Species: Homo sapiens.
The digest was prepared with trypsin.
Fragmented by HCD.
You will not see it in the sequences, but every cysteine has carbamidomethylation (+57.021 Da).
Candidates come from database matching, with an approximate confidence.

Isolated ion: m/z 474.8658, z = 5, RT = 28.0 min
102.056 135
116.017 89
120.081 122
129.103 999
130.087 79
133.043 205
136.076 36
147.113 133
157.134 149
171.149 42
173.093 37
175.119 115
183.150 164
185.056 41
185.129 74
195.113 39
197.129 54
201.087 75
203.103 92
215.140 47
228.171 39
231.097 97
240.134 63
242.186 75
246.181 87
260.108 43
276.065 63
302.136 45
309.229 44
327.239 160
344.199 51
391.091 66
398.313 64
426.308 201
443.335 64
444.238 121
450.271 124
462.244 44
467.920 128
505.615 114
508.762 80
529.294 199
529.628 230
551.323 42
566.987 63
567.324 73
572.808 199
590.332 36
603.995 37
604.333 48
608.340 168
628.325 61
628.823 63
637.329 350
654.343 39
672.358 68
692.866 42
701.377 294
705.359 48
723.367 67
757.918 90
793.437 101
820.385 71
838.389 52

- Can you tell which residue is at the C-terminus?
  R (arginine).

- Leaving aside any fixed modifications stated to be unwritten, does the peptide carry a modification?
  None.

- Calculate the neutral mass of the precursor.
  Subtract 1.00728 from the m/z and multiply the result by 5: 2369.293 Da.

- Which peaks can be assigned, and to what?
  175.119  y1 +R
344.199  y5^2
444.238  y7^2 +AE
508.762  y8^2 +E
572.808  y9^2 +K
637.329  y10^2 +E
701.377  y11^2 +K
467.920  y11^3
757.918  y12^2 +L
505.615  y12^3
793.437  y13^2 +A
529.294  y13^3
566.987  y14^3 +I
242.186  b2 +LK
672.358  b6
628.325  y10-H2O^2
692.866  y11-NH3^2
654.343  b6-H2O
302.136  TEA internal
426.308  IALK internal
102.056  imm E
529.628  y13^3 iso1
567.324  y14^3 iso1
628.823  y10-H2O^2 iso1

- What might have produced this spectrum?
  LKTEAEIALKEKEAENERLR - confident

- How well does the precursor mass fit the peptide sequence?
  +0.5 ppm, based on a calculated m/z of 474.8656.

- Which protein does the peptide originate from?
  Plectin (PLEC, Q15149), residues 1985 to 2004.